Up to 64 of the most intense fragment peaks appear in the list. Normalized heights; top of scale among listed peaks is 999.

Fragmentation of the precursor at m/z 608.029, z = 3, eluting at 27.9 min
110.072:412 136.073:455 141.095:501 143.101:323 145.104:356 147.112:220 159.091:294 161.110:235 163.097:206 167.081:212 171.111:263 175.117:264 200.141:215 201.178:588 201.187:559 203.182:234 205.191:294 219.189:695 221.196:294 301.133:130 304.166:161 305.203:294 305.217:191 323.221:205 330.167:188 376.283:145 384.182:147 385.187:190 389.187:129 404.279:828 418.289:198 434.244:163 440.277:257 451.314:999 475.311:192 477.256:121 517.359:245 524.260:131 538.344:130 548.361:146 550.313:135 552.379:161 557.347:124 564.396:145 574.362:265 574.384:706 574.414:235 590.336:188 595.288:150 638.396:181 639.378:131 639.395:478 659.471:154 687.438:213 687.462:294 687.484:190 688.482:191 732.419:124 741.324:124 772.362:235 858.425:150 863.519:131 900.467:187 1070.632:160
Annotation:
y_1 +K(+304.21)	451.314
y_3 +ST	639.395
b_1 +(+304.21)-V	404.279
b_2 +L	517.359
b_3 +G	574.384
b_4 +I	687.462
b_8	1070.632
a_1	376.283
a_4	659.471
int(PTAN)	384.182
What it could be:
* (+304.21)-VLGIPTANLSTK(+304.21) - 99%
Elemental formula: C68[13C]14H144N20[15N]2O23; Theoretical neutral mass: 1821.1185 Da; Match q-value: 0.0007; Neutral mass: 1821.065 Da

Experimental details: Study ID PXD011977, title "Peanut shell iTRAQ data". The specimen is from Arachis hypogaea. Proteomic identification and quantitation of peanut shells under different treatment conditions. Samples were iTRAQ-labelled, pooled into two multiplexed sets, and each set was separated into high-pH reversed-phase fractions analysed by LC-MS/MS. Experimental condition: run type: fraction series; material: shell; extract: high-pH reversed-phase peptide fraction; itraq channels: mixed treatment conditions. Cleaved with trypsin. Run on TripleTOF 5600.